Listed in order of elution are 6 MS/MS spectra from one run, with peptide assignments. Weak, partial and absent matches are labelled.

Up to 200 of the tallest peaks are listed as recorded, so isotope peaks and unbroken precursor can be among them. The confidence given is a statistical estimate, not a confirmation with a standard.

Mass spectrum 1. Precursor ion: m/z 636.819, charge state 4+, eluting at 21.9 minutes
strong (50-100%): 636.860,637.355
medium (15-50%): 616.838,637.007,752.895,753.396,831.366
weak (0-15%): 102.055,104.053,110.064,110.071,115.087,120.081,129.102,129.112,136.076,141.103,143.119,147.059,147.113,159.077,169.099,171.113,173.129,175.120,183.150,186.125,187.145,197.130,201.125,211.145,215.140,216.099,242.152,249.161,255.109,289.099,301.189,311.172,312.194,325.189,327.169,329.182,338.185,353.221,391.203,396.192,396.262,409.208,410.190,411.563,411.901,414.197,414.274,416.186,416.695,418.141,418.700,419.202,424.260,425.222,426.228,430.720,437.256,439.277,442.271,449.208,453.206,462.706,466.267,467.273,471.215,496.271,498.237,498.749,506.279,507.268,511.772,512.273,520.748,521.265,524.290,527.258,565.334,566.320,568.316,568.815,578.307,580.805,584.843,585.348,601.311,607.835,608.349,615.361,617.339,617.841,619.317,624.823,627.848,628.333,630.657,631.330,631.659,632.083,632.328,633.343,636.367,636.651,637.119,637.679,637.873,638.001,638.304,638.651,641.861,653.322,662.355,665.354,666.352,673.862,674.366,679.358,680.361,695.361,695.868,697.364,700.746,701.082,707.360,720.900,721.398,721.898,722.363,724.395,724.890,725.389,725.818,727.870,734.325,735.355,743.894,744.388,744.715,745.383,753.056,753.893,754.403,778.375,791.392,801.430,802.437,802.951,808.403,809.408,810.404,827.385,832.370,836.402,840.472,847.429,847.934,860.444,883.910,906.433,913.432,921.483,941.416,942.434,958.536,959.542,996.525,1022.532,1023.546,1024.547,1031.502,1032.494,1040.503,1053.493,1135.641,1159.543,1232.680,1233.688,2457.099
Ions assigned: 175.120 (y1 +R), 578.307 (y5), 679.358 (y6 +T), 808.403 (y7 +E), 921.483 (y8 +I), 1022.532 (y9 +T), 511.772 (y9++), 1135.641 (y10 +I), 568.316 (y10++), 1232.680 (y11 +P), 616.838 (y11++), 411.563 (y11+++), 673.862 (y12++ +N), 724.395 (y13++ +T), 752.895 (y14++ +G), 802.437 (y15++ +V), 631.330 (y17+++ +C(pam)N), 707.360 (y19+++ +VE), 201.125 (b2 +SI), 338.185 (b3 +H), 425.222 (b4 +S), 524.290 (b5 +V), 653.322 (b6 +E), 327.169 (b6++), 827.385 (b7 +C(pam)), 414.197 (b7++), 941.416 (b8 +N), 471.215 (b8++), 1040.503 (b9 +V), 520.748 (b9++), 615.361 (y6-CH4SO), 791.392 (y7-NH3), 396.192 (y7-NH3++), 958.536 (y9-CH4SO), 584.843 (y11-CH4SO++), 607.835 (y11-H2O++), 641.861 (y12-CH4SO++), 665.354 (y12-NH3++), 720.900 (y14-CH4SO++), 743.894 (y14-H2O++), 744.388 (y14-NH3++), 506.279 (b5-H2O), 462.706 (b8-NH3++), 860.444 (b16-NH3++), 173.129 (a2), 913.432 (a8), 312.194 (int. PIT), 325.189 (int. NPI), 418.141 (int. EC(pam)N), 437.256 (int. IHSV), 102.055 (E immonium), 104.053 (M immonium), 110.071 (H immonium), 411.901 (y11+++ isotope), 512.273 (y9++ isotope), 568.815 (y10++ isotope), 585.348 (y11-CH4SO++ isotope), 617.339 (y11++ isotope), 617.841 (y11++ 2nd isotope), 631.659 (y17+++ isotope), 674.366 (y12++ isotope), 680.361 (y6 isotope), 721.398 (y14-CH4SO++ isotope), 721.898 (y14-CH4SO++ 2nd isotope), 753.396 (y14++ isotope), 753.893 (y14++ 2nd isotope), 809.408 (y7 isotope), 959.542 (y9-CH4SO isotope), 1233.688 (y11 isotope)
Matches: {"SIHSVEC(pam)NVGTNPITIETGKM(ox)AR": "strong"}
Bond coverage: 18 of 22; Species: Akkermansia muciniphila

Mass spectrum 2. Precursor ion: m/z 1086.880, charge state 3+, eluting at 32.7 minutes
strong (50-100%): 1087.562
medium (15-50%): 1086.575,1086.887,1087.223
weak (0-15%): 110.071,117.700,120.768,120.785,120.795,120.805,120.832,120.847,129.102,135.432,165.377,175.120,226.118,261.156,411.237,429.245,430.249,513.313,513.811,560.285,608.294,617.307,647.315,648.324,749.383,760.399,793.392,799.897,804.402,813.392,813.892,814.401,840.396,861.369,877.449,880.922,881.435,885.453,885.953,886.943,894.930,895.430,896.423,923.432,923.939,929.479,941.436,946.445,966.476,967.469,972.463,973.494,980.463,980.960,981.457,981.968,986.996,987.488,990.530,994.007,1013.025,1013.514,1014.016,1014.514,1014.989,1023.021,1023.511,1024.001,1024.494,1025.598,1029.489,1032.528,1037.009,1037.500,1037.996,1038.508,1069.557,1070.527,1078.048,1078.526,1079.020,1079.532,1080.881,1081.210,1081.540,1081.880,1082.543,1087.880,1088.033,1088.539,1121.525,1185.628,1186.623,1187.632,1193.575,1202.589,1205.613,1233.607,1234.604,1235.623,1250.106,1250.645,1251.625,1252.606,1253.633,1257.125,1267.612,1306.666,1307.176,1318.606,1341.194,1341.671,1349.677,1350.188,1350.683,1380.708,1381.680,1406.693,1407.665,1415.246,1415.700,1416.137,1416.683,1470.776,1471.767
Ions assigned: 261.156 (y3 +GGK), 429.245 (y5 +PA), 560.285 (y6 +M), 647.315 (y7 +S), 760.399 (y8 +L), 1185.628 (y13), 1470.776 (y16 +GN(deam)L), 885.953 (y18++ +HY), 1013.514 (y21++ +PGT), 749.383 (b6), 877.449 (b7 +Q), 1233.607 (b10 +ENL), 617.307 (b10++), 813.392 (b14++), 894.930 (b15++ +Y), 923.432 (b16++ +G), 980.960 (b17++ +N(deam)), 1037.500 (b18++ +L), 1193.575 (b22++), 1250.106 (b23++ +L), 1306.666 (b24++ +L), 1415.700 (b26++ +SM), 129.102 (y1-H2O), 608.294 (b10-H2O++), 804.402 (b14-H2O++), 1341.671 (b25-NH3++), 1406.693 (b26-H2O++), 1205.613 (a10), 1080.881 (precursor-H2O+++), 226.118 (int. PAG), 110.071 (H immonium), 430.249 (y5 isotope), 813.892 (b14++ isotope), 814.401 (b14++ 2nd isotope), 895.430 (b15++ isotope), 923.939 (b16++ isotope), 981.457 (b17++ isotope), 1014.016 (y21++ isotope), 1014.514 (y21++ 2nd isotope), 1037.996 (b18++ isotope), 1081.210 (precursor-H2O+++ isotope), 1081.540 (precursor-H2O+++ 2nd isotope), 1081.880 (precursor-H2O+++ 3rd isotope), 1186.623 (y13 isotope), 1187.632 (y13 2nd isotope), 1234.604 (b10 isotope), 1307.176 (b24++ isotope), 1471.767 (y16 isotope)
Matches: {"RFMQSVQENLPGTHYGN(deam)LPGGTLLSMPAGGK": "moderate", "RFMQSVQENLPGTHYGNLPGGTLLSMPAGGK selected as M+1": "very weak"}
Species: Akkermansia muciniphila

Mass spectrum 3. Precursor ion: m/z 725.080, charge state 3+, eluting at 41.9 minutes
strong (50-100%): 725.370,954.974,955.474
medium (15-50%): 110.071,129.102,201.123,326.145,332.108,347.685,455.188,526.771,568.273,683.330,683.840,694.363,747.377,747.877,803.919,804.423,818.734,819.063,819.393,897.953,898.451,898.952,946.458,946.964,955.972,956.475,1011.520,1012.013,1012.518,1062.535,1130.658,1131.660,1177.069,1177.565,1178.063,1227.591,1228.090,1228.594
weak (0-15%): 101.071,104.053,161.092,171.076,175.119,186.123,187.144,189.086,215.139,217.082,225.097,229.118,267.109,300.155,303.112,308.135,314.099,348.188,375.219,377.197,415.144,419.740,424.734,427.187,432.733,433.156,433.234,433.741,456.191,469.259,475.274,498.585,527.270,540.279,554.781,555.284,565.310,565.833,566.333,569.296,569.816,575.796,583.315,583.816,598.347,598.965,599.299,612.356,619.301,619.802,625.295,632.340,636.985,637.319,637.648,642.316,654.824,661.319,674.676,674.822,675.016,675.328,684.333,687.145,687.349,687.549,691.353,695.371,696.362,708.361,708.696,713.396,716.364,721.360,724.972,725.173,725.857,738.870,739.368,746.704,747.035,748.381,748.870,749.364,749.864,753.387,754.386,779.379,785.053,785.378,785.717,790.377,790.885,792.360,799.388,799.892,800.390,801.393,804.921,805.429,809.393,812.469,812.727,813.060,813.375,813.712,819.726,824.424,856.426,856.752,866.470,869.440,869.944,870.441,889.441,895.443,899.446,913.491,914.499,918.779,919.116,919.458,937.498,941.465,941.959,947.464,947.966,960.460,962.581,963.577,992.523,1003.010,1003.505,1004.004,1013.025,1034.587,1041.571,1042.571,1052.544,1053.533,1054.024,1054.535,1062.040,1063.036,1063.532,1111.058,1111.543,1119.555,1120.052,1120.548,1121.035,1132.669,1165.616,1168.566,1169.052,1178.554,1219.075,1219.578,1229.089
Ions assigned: 175.119 (y1 +R), 962.581 (y8), 1130.658 (y10 +PA), 565.833 (y10++), 612.356 (b5), 713.396 (b6 +T), 812.469 (b7 +V), 1041.571 (b9 +TQ), 569.816 (b10++ +P), 691.353 (b13++ +ADG), 696.362 (b6-NH3), 101.071 (Q immonium), 566.333 (y10++ isotope), 963.577 (y8 isotope), 1042.571 (b9 isotope), 1131.660 (y10 isotope), 1132.669 (y10 2nd isotope)
Matches: {"NREVLTVTQPADGIYLLLR selected as M+2": "weak"}

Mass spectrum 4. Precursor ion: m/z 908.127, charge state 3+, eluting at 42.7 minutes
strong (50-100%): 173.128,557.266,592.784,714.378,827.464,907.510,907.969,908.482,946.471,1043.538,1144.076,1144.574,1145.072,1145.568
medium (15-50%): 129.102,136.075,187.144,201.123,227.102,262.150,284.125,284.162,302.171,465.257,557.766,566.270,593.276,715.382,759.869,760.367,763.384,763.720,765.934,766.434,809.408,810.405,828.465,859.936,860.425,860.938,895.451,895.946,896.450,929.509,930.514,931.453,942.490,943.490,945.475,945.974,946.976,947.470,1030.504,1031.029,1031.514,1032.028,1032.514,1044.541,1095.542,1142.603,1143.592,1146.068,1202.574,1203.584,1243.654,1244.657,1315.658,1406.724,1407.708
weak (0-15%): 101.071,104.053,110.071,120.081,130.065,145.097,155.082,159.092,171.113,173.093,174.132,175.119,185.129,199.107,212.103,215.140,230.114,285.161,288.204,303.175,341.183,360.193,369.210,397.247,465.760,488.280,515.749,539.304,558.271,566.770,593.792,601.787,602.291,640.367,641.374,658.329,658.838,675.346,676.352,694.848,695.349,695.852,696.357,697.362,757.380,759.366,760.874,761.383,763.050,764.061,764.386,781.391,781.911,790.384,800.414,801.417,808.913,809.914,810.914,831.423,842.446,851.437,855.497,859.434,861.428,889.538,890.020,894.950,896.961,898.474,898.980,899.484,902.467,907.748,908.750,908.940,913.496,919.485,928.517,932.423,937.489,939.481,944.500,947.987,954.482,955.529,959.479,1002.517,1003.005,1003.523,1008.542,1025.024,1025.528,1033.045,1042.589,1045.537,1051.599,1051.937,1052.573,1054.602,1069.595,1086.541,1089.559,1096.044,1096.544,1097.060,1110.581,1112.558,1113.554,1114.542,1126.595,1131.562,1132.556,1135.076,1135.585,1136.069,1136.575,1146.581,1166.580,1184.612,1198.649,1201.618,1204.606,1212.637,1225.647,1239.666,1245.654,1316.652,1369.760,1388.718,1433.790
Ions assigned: 175.119 (y1 +R), 288.204 (y2 +L), 488.280 (y4 +AE), 714.378 (y6 +PE), 827.464 (y7 +L), 942.490 (y8 +D), 1043.538 (y9 +T), 1142.603 (y10 +V), 1243.654 (y11 +T), 1406.724 (y12 +Y), 1204.606 (y22++), 185.129 (b2 +LA), 1030.504 (b10), 515.749 (b10++), 566.270 (b11++ +T), 1202.574 (b12 +A), 601.787 (b12++), 1315.658 (b13 +L), 658.329 (b13++), 790.384 (b15++ +YT), 1025.528 (y9-H2O), 1225.647 (y11-H2O), 1388.718 (y12-H2O), 694.848 (y12-H2O++), 1131.562 (y21-H2O++), 557.266 (b11-H2O++), 592.784 (b12-H2O++), 593.276 (b12-NH3++), 781.391 (b15-H2O++), 831.423 (b16-NH3++), 1144.076 (b22-H2O++), 145.097 (int. TA-CO), 155.082 (int. TA-H2O), 171.113 (int. AV), 173.093 (int. TA), 173.128 (int. VT-CO), 199.107 (int. PE-CO), 201.123 (int. VT), 227.102 (int. PE), 284.162 (int. TVT-H2O), 302.171 (int. TVT), 104.053 (M immonium), 136.075 (Y immonium), 174.132 (int. VT-CO isotope), 303.175 (int. TVT isotope), 557.766 (b11-H2O++ isotope), 558.271 (b11-H2O++ 2nd isotope), 566.770 (b11++ isotope), 602.291 (b12++ isotope), 695.349 (y12-H2O++ isotope), 695.852 (y12-H2O++ 2nd isotope), 696.357 (y12-H2O++ 3rd isotope), 715.382 (y6 isotope), 828.465 (y7 isotope), 943.490 (y8 isotope), 944.500 (y8 2nd isotope), 1031.514 (b10 isotope), 1032.514 (b10 2nd isotope), 1044.541 (y9 isotope), 1045.537 (y9 2nd isotope), 1144.574 (b22-H2O++ isotope), 1145.072 (b22-H2O++ 2nd isotope), 1145.568 (b22-H2O++ 3rd isotope), 1203.584 (b12 isotope), 1244.657 (y11 isotope), 1245.654 (y11 2nd isotope), 1316.652 (b13 isotope)
Matches: {"LAEKGDMDAVTALYTVTDLPEAELR selected as M+1": "very strong"}
Bond coverage: 15 of 24; Species: Akkermansia muciniphila

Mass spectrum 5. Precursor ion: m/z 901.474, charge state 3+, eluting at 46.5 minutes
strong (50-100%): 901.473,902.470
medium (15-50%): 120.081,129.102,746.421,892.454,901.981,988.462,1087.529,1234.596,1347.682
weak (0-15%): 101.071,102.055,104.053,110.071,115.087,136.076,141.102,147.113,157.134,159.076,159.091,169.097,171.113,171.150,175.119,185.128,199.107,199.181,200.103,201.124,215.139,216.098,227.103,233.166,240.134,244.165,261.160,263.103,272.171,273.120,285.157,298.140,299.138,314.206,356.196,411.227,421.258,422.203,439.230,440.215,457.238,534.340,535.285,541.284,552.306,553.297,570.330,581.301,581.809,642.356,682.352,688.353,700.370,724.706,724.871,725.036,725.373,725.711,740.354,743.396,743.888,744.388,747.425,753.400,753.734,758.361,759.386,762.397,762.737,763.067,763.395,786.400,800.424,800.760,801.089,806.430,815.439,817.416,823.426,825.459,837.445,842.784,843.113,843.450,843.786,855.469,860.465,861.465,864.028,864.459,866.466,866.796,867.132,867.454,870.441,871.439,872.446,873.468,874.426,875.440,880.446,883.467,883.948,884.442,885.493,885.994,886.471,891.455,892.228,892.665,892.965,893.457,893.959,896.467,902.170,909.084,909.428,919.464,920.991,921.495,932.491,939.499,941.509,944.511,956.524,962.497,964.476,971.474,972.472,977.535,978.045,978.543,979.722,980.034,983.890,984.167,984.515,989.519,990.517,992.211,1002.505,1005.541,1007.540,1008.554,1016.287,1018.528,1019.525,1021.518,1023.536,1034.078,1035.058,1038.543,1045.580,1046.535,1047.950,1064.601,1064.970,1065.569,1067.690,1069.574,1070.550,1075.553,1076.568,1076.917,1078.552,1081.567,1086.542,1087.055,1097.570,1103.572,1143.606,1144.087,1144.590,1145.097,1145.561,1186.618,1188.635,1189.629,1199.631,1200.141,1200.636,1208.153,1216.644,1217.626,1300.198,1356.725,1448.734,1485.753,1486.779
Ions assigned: 175.119 (y1 +R), 421.258 (y3 +FV), 534.340 (y4 +L), 746.421 (y6 +PD), 860.465 (y7 +N), 1075.553 (y9 +SQ), 1188.635 (y10 +L), 743.396 (y13++ +PAE), 873.468 (y15++ +IF), 1069.574 (b11), 1216.644 (b12 +F), 864.459 (y15-H2O++), 171.150 (a2), 101.071 (Q immonium), 102.055 (E immonium), 104.053 (M immonium), 120.081 (F immonium), 747.425 (y6 isotope), 861.465 (y7 isotope), 1189.629 (y10 isotope)
Matches: {"VVPLGSSQGMIFPAELSQNPDLFVR selected as M+1": "strong"}
Bond coverage: 10 of 24; Species: Akkermansia muciniphila

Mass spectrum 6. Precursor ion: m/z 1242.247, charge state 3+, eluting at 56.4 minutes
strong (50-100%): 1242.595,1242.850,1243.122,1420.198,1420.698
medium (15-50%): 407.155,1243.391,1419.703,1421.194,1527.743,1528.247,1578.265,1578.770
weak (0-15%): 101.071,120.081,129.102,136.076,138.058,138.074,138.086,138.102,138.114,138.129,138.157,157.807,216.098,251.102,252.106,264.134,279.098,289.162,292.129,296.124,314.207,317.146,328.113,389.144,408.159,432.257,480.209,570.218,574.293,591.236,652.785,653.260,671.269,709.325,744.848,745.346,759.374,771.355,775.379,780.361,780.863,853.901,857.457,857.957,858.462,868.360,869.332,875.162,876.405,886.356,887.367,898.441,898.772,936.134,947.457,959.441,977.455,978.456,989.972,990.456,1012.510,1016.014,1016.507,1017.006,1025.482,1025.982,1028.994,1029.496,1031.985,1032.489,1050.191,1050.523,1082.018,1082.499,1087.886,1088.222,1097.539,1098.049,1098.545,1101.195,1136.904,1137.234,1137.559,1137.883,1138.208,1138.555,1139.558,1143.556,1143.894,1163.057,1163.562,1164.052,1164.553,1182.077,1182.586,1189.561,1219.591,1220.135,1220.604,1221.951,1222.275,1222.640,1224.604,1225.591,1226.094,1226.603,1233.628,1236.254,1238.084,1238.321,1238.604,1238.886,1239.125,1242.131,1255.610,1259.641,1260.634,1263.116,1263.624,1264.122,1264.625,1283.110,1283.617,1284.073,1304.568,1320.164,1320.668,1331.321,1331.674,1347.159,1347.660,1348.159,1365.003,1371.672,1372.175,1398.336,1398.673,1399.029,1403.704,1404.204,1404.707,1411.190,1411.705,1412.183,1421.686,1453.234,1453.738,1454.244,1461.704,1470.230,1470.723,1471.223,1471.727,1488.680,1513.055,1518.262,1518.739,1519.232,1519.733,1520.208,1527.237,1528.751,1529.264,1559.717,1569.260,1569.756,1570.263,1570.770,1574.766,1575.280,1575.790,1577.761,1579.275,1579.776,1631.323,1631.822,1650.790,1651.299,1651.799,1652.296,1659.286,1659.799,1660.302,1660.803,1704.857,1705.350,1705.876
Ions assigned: 289.162 (y2 +NR), 574.293 (y5 +GVE), 857.457 (y14++), 1016.014 (y17++ +AMD), 1097.539 (y18++ +Y), 1163.057 (y19++ +M), 1219.591 (y20++ +I), 1263.116 (y21++ +S), 1419.703 (y24++ +PCI), 1470.230 (y25++ +T), 1527.237 (y26++ +N), 1577.761 (y27++ +T), 1659.286 (y28++ +Y), 279.098 (b2 +DY), 407.155 (b3 +Q), 570.218 (b4 +Y), 671.269 (b5 +T), 886.356 (b7 +NT), 1411.190 (y24-NH3++), 1461.704 (y25-NH3++), 1569.260 (y27-NH3++), 1650.790 (y28-NH3++), 389.144 (b3-H2O), 653.260 (b5-H2O), 869.332 (b7-NH3), 251.102 (a2), 314.207 (int. ISI), 317.146 (int. TNT), 480.209 (int. YTNT), 101.071 (Q immonium), 136.076 (Y immonium), 252.106 (a2 isotope), 408.159 (b3 isotope), 857.957 (y14++ isotope), 858.462 (y14++ 2nd isotope), 887.367 (b7 isotope), 1016.507 (y17++ isotope), 1017.006 (y17++ 2nd isotope), 1098.049 (y18++ isotope), 1098.545 (y18++ 2nd isotope), 1163.562 (y19++ isotope), 1263.624 (y21++ isotope), 1264.122 (y21++ 2nd isotope), 1264.625 (y21++ 3rd isotope), 1420.198 (y24++ isotope), 1420.698 (y24++ 2nd isotope), 1421.194 (y24++ 3rd isotope), 1470.723 (y25++ isotope), 1471.223 (y25++ 2nd isotope), 1471.727 (y25++ 3rd isotope), 1527.743 (y26++ isotope), 1528.247 (y26++ 2nd isotope), 1528.751 (y26++ 3rd isotope), 1569.756 (y27-NH3++ isotope), 1570.263 (y27-NH3++ 2nd isotope), 1570.770 (y27-NH3++ 3rd isotope), 1578.265 (y27++ isotope), 1578.770 (y27++ 2nd isotope), 1579.275 (y27++ 3rd isotope), 1651.299 (y28-NH3++ isotope), 1651.799 (y28-NH3++ 2nd isotope), 1652.296 (y28-NH3++ 3rd isotope), 1659.799 (y28++ isotope), 1660.302 (y28++ 2nd isotope), 1660.803 (y28++ 3rd isotope)
Matches: {"DYQYTNTPCISIMYAMDLQLQRIMQEGVENR selected as M+1": "strong"}
Bond coverage: 14 of 30; Species: Akkermansia muciniphila

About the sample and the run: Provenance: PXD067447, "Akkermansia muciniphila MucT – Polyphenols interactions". The sample under study is from Akkermansia muciniphila ATCC BAA-835. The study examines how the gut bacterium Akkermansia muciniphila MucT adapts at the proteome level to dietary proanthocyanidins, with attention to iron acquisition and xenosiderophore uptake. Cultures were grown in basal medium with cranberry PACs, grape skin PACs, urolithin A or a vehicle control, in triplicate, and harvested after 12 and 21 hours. Conditions of this sample: strain: MucT (ATCC BAA-835); material: cells; medium: basal medium; treatment: vehicle control; time: 12 h. Peptides were generated by digestion with trypsin. Note that the data were acquired on Orbitrap Exploris 480 with HCD fragmentation.